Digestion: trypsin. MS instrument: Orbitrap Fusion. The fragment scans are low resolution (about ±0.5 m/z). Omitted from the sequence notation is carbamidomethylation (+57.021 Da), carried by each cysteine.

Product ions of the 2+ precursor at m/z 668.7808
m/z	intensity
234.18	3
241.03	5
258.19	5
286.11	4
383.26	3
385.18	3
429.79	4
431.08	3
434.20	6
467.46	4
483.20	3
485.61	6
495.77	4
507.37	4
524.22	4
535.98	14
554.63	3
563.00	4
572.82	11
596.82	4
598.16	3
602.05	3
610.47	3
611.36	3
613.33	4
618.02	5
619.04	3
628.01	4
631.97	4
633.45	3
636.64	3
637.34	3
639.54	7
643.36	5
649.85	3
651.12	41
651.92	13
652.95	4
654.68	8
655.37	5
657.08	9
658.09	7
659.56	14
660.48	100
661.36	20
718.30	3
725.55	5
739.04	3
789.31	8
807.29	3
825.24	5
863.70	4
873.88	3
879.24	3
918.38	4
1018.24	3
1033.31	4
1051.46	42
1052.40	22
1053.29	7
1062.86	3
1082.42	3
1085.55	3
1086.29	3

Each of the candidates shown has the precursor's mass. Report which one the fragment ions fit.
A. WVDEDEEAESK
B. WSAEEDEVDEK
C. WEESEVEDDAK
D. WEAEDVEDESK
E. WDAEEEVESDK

A.

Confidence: 99%
Assignments: y2 (234.18); y4 (434.20); y7 (807.29); y9 (1051.46); b2 (286.11); y7-H2O (789.31); y8-H2O (918.38); y9-H2O (1033.31); b3-H2O (383.26); b9-H2O (1085.55); a2 (258.19); precursor-H2O++ (659.56); y9 M+1 (1052.40)